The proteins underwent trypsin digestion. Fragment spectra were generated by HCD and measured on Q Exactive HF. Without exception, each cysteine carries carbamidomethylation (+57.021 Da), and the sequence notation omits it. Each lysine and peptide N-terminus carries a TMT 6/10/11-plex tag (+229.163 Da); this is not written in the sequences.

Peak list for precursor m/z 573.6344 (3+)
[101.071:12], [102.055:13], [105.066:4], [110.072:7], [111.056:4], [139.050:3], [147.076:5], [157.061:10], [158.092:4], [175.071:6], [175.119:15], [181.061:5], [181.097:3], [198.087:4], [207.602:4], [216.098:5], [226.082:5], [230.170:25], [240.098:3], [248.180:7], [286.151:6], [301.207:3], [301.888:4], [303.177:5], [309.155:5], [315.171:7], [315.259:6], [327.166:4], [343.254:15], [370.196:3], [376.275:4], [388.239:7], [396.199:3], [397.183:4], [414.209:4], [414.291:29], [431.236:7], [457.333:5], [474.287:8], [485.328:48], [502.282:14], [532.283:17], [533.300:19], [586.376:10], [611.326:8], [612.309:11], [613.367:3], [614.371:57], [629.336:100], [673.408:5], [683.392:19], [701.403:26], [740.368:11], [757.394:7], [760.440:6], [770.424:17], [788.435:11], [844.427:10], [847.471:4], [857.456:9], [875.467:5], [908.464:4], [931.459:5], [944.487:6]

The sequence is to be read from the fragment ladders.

Neutral precursor mass: 1717.881 Da, from m/z 573.6344 at charge 3+.

y series, reading in from the C-terminus, initial value water plus a proton (19.018):
y1 175.119: +156.101 = R
y2 303.177: +128.058 = Q
y3 431.236: +128.059 = Q
y4 532.283: +101.047 = T
y5 629.336: +97.053 = P
y6 757.394: +128.058 = Q
y7 844.427: +87.033 = S
y8 931.459: +87.032 = S
Step from the last y ion to MH+: 787.43 = residues left unassigned

Start at 1.007 (a proton) and follow the b series from the N-terminus:
b1 343.254: +342.247 = L/I with the terminal +229.16
b2 414.291: +71.037 = A
b3 485.328: +71.037 = A
b4 614.371: +129.043 = E
b5 701.403: +87.032 = S
b6 788.435: +87.032 = S
b7 875.467: +87.032 = S

For the matched peptide, LAAESSSSQPTQQR, the calculated mass is 1717.880 Da. Telling L from I takes more than these masses.

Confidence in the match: high, 99%
Annotated peaks:
* 629.34 = y5
* 614.37 = b4
* 485.33 = b3
* 414.29 = b2
* 701.40 = b5
* 230.17 = intact tag
* 683.39 = b5-H2O
* 532.28 = y4
* 770.42 = b6-H2O
* 175.12 = y1
* 343.25 = b1
* 102.06 = E immonium
* 101.07 = Q immonium
* 612.31 = y5-NH3
* 788.44 = b6
* 740.37 = y6-NH3
* 157.06 = internal SS-H2O
* 586.38 = a4
* 844.43 = y7
* 857.46 = b7-H2O
* 611.33 = y5-H2O
* 431.24 = y3
* 757.39 = y6
* 315.17 = y5²⁺
* 286.15 = y2-NH3
* 175.07 = internal SS
* 315.26 = a1
* 760.44 = a6
* 944.49 = b8-H2O
* 216.10 = internal SQ
* 303.18 = y2
* 147.08 = internal SS-CO
* 309.16 = internal QPT-H2O
* 673.41 = a5
* 457.33 = a3
* 931.46 = y8
* 875.47 = b7
* 414.21 = y3-NH3
* 158.09 = y1-NH3
* 327.17 = internal QPT
* 198.09 = internal SQ-H2O
* 847.47 = a7
* 370.20 = y6-H2O²⁺